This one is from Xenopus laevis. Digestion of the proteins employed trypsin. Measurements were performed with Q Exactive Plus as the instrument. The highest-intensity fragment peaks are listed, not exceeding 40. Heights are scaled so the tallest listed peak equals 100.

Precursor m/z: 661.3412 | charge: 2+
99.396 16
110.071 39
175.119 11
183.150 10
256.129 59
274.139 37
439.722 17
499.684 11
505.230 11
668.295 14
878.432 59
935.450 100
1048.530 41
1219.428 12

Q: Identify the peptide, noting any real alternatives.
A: SSVLGPLYSQDR
Match confidence: secure

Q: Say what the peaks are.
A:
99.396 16 n/a
110.071 39 n/a
175.119 11 y1
183.150 10 n/a
256.129 59 b3-H2O
274.139 37 b3
439.722 17 y7++
499.684 11 n/a
505.230 11 y4
668.295 14 y5
878.432 59 y7
935.450 100 y8
1048.530 41 y9
1219.428 12 n/a